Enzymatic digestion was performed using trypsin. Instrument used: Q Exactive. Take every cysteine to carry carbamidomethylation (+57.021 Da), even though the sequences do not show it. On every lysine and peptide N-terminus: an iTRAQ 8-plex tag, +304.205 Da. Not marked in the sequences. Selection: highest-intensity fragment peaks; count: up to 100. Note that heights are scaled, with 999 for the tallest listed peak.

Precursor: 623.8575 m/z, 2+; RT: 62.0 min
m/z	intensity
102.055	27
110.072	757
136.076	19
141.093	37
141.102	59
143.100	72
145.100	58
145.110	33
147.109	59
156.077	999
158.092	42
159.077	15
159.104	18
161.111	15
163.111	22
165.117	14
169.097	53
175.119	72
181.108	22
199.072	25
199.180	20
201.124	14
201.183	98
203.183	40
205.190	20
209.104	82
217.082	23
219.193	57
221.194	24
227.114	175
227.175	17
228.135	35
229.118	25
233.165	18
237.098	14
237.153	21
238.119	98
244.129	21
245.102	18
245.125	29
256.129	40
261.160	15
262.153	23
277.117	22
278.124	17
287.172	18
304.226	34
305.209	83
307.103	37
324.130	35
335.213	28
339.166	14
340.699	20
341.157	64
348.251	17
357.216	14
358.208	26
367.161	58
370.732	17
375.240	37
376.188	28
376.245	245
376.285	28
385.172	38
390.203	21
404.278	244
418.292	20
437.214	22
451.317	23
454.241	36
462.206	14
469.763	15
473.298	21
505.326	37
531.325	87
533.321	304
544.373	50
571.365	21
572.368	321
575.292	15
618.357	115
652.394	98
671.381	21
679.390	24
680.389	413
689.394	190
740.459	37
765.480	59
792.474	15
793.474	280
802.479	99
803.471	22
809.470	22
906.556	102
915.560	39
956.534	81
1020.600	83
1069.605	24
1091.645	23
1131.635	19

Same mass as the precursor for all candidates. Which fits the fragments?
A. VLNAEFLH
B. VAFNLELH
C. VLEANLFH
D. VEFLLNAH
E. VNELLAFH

Final answer: D, VEFLLNAH. Matched ions (b and y): 3 for A, 3 for B, 3 for C, 11 for D and 3 for E.

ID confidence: near certain, 99%
Fragment assignments: y(1) (156.077), imm(H) (110.072), b(3) (680.389), b(2) (533.321), b(4) (793.474), b(1) (404.278), y(2) (227.114), b(5) (906.556), a(3) (652.394), tag ion (305.209), b(6) (1020.600), y(2)-H2O (209.104), y(3) (341.157), a(4) (765.480), a(2) (505.326), y(4) (454.241), LN internal (228.135), y(3)-NH3 (324.130), a(1) (376.285), imm(E) (102.055), b(7) (1091.645), y(4)-NH3 (437.214), EF internal (277.117), EFL internal (390.203), LL-CO internal (199.180), FL-CO internal (233.165), LL internal (227.175), FL internal (261.160)